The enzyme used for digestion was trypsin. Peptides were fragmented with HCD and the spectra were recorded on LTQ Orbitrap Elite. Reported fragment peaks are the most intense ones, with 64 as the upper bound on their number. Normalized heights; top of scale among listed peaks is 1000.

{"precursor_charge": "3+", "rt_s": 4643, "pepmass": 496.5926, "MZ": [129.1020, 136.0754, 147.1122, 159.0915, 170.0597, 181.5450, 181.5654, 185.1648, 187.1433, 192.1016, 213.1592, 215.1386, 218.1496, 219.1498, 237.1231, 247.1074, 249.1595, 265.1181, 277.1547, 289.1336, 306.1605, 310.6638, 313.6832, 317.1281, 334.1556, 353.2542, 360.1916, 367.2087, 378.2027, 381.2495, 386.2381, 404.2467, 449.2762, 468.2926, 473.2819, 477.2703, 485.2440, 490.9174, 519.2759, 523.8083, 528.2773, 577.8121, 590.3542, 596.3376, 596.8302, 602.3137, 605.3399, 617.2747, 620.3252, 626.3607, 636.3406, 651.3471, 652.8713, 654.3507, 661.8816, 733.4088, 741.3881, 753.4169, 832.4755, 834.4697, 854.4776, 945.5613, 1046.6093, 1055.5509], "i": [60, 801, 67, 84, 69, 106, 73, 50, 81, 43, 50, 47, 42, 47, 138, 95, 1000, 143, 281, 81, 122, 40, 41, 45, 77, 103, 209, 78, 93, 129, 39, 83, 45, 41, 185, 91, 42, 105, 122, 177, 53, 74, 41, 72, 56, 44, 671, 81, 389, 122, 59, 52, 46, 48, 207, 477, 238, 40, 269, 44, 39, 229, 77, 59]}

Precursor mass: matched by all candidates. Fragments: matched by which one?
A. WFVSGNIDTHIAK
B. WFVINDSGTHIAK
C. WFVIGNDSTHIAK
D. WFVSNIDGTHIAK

D, namely WFVSNIDGTHIAK. Ion matches (b and y): 8 for A, 10 for B, 8 for C and 12 for D.

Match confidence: almost certain, 99%
Explained peaks: 147.1122 y1; 218.1496 y2; 468.2926 y4; 626.3607 y6; 313.6832 y6^2; 741.3881 y7; 854.4776 y8; 1055.5509 y10; 528.2773 y10^2; 577.8121 y11^2; 651.3471 y12^2; 334.1556 b2; 129.1020 y1-18; 519.2759 y10-18^2; 617.2747 b5-17; 306.1605 a2; 490.9174 precursor-17^3; 159.0915 W immonium